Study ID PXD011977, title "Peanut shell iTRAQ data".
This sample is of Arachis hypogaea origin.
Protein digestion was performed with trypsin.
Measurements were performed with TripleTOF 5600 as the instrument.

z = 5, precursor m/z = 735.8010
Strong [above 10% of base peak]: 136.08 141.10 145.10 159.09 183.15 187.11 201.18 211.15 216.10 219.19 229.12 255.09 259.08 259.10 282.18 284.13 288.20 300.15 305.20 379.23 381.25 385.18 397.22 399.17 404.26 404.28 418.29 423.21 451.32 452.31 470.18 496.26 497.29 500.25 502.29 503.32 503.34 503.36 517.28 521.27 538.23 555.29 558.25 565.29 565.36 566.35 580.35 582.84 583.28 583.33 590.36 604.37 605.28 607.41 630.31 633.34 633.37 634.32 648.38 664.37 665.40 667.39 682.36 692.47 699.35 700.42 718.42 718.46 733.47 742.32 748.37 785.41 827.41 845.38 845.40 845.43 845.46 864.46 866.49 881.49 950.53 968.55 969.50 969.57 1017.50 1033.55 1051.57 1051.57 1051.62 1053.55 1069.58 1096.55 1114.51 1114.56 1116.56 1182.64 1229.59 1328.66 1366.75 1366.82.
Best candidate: (+304.21)-VVSQYSTLLAPLAVDSVLSVVDPATPDMVDLR (highly likely)
Mods: an iTRAQ 8-plex tag on the N-terminus; Calculated mass: 3673.9795 Da; Precursor mass error: -3.0 ppm; Bonds covered: 15 of 31; Precursor neutral mass: 3673.969 Da
Identified fragments: 288.20 y2; 845.43 y7; 1114.56 y10; 136.08 imm Y; 404.28 b1; 881.49 b5; 503.34 b2; 1182.64 b8; 1069.58 b7; 1051.57 b7-H2O; 748.37 y6; 381.25 internal PLAV; 1096.55 y10-H2O; 423.21 y7++; 968.55 b6; 633.34 y5; 950.53 b6-H2O; 1229.59 y11; 502.29 y4; 500.25 y9-H2O++; 827.41 y7-H2O; 700.42 b4-H2O; 864.46 b5-NH3; 1017.50 y9; 1328.66 y12